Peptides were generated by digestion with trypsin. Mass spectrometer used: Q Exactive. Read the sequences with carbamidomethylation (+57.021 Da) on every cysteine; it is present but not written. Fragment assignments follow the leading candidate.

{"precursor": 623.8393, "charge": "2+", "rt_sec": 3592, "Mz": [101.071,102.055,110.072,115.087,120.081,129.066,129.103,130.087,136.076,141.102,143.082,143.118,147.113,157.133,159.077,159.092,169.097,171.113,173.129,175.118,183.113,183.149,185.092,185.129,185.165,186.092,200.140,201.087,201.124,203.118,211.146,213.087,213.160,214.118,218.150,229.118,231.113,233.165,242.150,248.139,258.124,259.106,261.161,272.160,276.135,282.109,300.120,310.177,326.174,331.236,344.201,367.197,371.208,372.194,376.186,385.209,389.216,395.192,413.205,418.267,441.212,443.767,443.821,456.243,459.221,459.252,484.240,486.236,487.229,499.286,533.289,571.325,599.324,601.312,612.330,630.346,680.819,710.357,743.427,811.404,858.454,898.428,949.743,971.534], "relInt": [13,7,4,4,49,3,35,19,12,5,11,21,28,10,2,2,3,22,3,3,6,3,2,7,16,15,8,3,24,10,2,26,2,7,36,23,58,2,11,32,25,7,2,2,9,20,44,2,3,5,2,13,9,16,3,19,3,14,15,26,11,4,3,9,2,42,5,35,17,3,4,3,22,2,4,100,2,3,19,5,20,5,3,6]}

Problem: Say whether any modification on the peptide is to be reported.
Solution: No.

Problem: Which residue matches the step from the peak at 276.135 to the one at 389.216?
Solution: Peak-to-peak difference 113.081; matches leucine or isoleucine (L/I), residue mass 113.084.

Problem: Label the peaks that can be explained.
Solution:
* 101.071 = a1
* 120.081 = imm F
* 129.103 = y1-18
* 130.087 = y1-17
* 147.113 = y1
* 157.133 = int IA-28
* 183.149 = int IP-28
* 185.092 = int PD-28
* 185.129 = int IA
* 200.140 = y2-18
* 201.124 = y2-17
* 211.146 = int IP
* 213.087 = int PD
* 218.150 = y2
* 229.118 = int LD
* 233.165 = int FL-28
* 248.139 = a2
* 258.124 = b2-18
* 259.106 = b2-17
* 261.161 = int FL
* 272.160 = int SIA
* 276.135 = b2
* 282.109 = int PDS-18
* 300.120 = int PDS
* 326.174 = int DIP
* 331.236 = y3
* 371.208 = b3-18
* 372.194 = b3-17
* 376.186 = int FLD
* 389.216 = b3
* 413.205 = int IPDS
* 418.267 = y4
* 484.240 = int PDSIA
* 486.236 = b4-18
* 533.289 = y5
* 599.324 = b5-18
* 612.330 = y6-18
* 630.346 = y6
* 743.427 = y7
* 811.404 = b7-18
* 858.454 = y8
* 898.428 = b8-18
* 971.534 = y9

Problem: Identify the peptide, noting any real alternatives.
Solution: QFLDIPDSIAK 99%

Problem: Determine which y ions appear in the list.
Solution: y1, y2, y3, y4, y5, y6, y7, y8 and y9.

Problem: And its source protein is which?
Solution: Uncharacterized protein (TPHV1_120032, A0A0B7GR29, Treponema phagedenis), residues 236 to 246 (shared; other genes: 1).

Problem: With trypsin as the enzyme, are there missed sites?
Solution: Missed cleavages: none.